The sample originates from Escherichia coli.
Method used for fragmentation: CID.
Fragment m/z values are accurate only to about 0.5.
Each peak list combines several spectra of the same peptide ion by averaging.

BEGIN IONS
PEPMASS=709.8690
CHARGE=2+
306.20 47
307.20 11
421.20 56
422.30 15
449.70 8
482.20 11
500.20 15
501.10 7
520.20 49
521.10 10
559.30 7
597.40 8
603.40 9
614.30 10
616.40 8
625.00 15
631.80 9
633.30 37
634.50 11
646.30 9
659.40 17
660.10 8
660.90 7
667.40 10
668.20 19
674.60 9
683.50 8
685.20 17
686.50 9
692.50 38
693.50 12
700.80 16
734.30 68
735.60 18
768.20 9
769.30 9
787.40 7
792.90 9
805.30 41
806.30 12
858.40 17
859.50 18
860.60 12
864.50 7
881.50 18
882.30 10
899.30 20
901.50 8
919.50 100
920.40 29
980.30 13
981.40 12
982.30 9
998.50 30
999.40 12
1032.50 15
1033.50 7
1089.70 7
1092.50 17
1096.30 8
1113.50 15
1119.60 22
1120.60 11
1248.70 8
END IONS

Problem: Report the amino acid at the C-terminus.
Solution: Arginine (R).

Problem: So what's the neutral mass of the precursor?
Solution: Subtract 1.00728 from the m/z and multiply the result by 2: 1417.723 Da.

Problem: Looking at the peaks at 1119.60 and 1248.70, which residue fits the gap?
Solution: Gap: 129.10 | Match: glutamate (E) | Residue mass: 129.04

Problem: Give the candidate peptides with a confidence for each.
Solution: VAESLNATLVDMR
Confidence: almost certain
Also possible: none close

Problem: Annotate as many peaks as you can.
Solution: y8 at 919.50; y6 at 734.30; y3 at 421.20; y4 at 520.20; y2 at 306.20; y7 at 805.30; y5 at 633.30; b10 at 998.50; y8 isotope at 920.40; y10 at 1119.60; b9 at 899.30; b7-NH3 at 668.20; b9-H2O at 881.50; b7 at 685.20; p-H2O++ at 700.80; y9 at 1032.50; b11 at 1113.50; y3 isotope at 422.30; b5 at 500.20; y11++ at 625.00; y7 isotope at 806.30; b10 isotope at 999.40; b5-H2O at 482.20; y10 isotope at 1120.60; b6 at 614.30; b7-H2O at 667.40; y4 isotope at 521.10; b8-H2O at 768.20; y8-H2O at 901.50; y11 at 1248.70; y9 isotope at 1033.50; y7-H2O at 787.40

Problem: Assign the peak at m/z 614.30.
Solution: The m/z 614.30 peak is b6, meaning the first 6 residues (VAESLN), charge 1+.

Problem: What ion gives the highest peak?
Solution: The ion at m/z 919.50 is y8, corresponding to the last 8 residues (NATLVDMR), charge 1+.

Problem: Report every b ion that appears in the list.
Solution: b5, b6, b7, b9, b10 and b11.

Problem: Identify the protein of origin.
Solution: 1-deoxy-D-xylulose-5-phosphate synthase (dxs, P77488), residues 521 to 533.